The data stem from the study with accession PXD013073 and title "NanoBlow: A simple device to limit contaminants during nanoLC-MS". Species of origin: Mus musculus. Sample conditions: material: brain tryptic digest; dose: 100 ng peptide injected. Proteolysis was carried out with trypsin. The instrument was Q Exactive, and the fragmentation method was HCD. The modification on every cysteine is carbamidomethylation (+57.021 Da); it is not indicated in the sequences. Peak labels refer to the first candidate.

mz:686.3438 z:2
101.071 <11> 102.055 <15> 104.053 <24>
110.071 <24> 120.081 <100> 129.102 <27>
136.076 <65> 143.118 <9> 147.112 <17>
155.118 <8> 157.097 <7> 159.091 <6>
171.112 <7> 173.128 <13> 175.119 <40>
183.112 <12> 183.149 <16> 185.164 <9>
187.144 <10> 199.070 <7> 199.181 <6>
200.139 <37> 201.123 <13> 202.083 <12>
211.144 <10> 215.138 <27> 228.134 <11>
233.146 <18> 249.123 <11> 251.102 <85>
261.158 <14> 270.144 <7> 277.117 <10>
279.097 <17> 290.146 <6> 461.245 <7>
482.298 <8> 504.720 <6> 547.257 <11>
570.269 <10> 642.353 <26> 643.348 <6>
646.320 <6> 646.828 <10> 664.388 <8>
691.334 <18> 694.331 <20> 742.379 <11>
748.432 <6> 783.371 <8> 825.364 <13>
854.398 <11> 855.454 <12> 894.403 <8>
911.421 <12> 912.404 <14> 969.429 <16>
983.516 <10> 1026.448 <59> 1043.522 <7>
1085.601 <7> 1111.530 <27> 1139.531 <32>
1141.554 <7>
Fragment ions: b4 547.26, b5 694.33, b6 825.36, b7 912.40, b8 1026.45, b9 1139.53, b9++ 570.27, y1-H2O 102.06, y2-H2O 215.14, b8-H2O++ 504.72, a9 1111.53, immonium M 104.05, immonium F 120.08
Candidate peptides:
1. RFNEFMSNILT: 99%
Monoisotopic mass: 1370.6653 Da | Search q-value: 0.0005 | Protein match: Phosphatidylinositol 5-phosphate 4-kinase type-2 beta (Pip4k2b, Q80XI4) | Order not shown by the fragments: R1-E4, L10-T11